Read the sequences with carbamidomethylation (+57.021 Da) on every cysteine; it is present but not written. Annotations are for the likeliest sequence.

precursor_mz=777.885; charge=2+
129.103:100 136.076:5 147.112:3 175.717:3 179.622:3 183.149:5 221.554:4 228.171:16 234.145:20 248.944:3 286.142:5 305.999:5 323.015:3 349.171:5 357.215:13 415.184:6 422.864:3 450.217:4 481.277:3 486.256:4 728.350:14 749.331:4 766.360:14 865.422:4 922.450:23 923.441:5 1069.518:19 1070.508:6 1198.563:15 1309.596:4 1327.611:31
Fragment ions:
| m/z | ion |
|---|---|
| 129.10 | y1-H2O |
| 147.11 | y1 |
| 228.17 | b2 |
| 234.15 | y2 |
| 349.17 | y3 |
| 357.22 | b3 |
| 450.22 | y4 |
| 486.26 | b4 |
| 728.35 | y13++ |
| 749.33 | y7-NH3 |
| 766.36 | y7 |
| 865.42 | y8 |
| 922.45 | y9 |
| 1069.52 | y10 |
| 1198.56 | y11 |
| 1309.60 | y12-H2O |
| 1327.61 | y12 |
Matches: {"VKEEFGVNTTTDSK": "99%"}
Modifications: none | Calculated mass: 1553.7573 Da | Cleavages seen: 11 of 13 | From protein: Pyrroline-5-carboxylate reductase (proC1, Q180C5) | Precursor neutral mass: 1553.755 Da | Order not fixed by the main ion series: N8-T10

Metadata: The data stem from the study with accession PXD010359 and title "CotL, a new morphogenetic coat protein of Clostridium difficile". The biological source of the sample is Clostridioides difficile 630. Sample details: strain: 630; material: spores; extract: total spore proteins, urea 8 M. enzyme=trypsin. Instrument and fragmentation method: Q Exactive HF, HCD.